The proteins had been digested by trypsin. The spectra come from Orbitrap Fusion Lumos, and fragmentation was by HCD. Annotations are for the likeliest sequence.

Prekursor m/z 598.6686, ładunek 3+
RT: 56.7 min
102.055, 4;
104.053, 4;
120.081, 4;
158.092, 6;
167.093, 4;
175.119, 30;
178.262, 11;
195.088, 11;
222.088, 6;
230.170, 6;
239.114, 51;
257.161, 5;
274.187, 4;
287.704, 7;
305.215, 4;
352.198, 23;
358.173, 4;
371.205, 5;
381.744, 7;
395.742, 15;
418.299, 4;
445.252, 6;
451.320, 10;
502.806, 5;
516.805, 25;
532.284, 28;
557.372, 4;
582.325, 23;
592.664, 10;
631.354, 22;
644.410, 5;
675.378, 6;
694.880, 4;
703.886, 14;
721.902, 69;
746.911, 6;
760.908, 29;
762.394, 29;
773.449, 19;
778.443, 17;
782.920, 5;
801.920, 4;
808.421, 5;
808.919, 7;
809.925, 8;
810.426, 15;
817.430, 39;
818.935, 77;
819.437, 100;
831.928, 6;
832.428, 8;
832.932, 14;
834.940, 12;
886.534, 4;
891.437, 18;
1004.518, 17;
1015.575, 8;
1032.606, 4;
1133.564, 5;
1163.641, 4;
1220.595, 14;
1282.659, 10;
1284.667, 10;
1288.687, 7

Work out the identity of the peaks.
y1 at 175.119 | y2 at 274.187 | y4 at 445.252 | y5 at 532.284 | y6 at 631.354 | y7 at 762.394 | y8 at 891.437 | y9 at 1004.518 | y10 at 1133.564 | y11 at 1220.595 | b1 at 418.299 | b2++ at 287.704 | b4++ at 395.742 | b6 at 1032.606 | b6++ at 516.805 | b7 at 1163.641 | b7++ at 582.325 | b9++ at 675.378 | b10++ at 703.886 | b11++ at 760.908 | y1-NH3 at 158.092 | y2-NH3 at 257.161 | y3-NH3 at 371.205 | b2-NH3 at 557.372 | b3-NH3 at 644.410 | b4-NH3 at 773.449 | b5-NH3 at 886.534 | b6-NH3 at 1015.575 | b10-H2O++ at 694.880 | p-H2O+++ at 592.664 | int(VSGN) at 358.173 | imm(E) at 102.055 | imm(M) at 104.053 | cleaved tag at 305.215

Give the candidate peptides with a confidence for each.
[+304.2071]-LRSELEMVSGNVR
Probability: 0.99
Runners-up: none found

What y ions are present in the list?
y1, y2, y4, y5, y6, y7, y8, y9, y10 and y11.